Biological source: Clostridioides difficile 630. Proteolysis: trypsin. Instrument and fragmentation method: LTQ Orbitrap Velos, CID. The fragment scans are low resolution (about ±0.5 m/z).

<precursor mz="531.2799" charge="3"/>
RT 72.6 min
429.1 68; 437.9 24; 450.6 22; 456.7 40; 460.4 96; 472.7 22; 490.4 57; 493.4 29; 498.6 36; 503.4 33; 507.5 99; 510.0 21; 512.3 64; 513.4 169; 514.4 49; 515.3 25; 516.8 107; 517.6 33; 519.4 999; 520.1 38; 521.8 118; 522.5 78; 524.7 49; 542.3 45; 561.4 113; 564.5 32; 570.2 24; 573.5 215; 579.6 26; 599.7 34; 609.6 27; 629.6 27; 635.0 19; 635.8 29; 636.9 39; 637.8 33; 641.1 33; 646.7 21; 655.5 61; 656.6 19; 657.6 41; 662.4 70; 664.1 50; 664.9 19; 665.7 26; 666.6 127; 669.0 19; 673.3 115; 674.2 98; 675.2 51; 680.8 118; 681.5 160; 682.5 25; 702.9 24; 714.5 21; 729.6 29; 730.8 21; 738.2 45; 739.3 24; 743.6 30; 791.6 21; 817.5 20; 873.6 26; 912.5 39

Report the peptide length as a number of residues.
A total of 14 residues.

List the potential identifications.
EMGEIIKETAELTK
Confidence: very high

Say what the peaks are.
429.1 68 unknown; 437.9 24 unknown; 450.6 22 unknown; 456.7 40 unknown; 460.4 96 y8++; 472.7 22 unknown; 490.4 57 y4; 493.4 29 unknown; 498.6 36 unknown; 503.4 33 unknown; 507.5 99 b9-H2O++; 510.0 21 unknown; 512.3 64 unknown; 513.4 169 unknown; 514.4 49 unknown; 515.3 25 unknown; 516.8 107 unknown; 517.6 33 unknown; 519.4 999 unknown; 520.1 38 unknown; 521.8 118 unknown; 522.5 78 unknown; 524.7 49 unknown; 542.3 45 unknown; 561.4 113 y5; 564.5 32 unknown; 570.2 24 unknown; 573.5 215 y10++; 579.6 26 unknown; 599.7 34 unknown; 609.6 27 unknown; 629.6 27 unknown; 635.0 19 unknown; 635.8 29 unknown; 636.9 39 unknown; 637.8 33 unknown; 641.1 33 unknown; 646.7 21 unknown; 655.5 61 unknown; 656.6 19 unknown; 657.6 41 unknown; 662.4 70 y6; 664.1 50 unknown; 664.9 19 unknown; 665.7 26 unknown; 666.6 127 y12++; 669.0 19 unknown; 673.3 115 b6; 674.2 98 unknown; 675.2 51 unknown; 680.8 118 unknown; 681.5 160 unknown; 682.5 25 unknown; 702.9 24 unknown; 714.5 21 unknown; 729.6 29 unknown; 730.8 21 unknown; 738.2 45 unknown; 739.3 24 unknown; 743.6 30 unknown; 791.6 21 y7; 817.5 20 unknown; 873.6 26 unknown; 912.5 39 unknown

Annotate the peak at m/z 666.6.
m/z: 666.6 | Ion: y12++ | Description: the last 12 residues (GEIIKETAELTK), charge 2+

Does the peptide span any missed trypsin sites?
The chain stayed uncut after K7, which makes 1.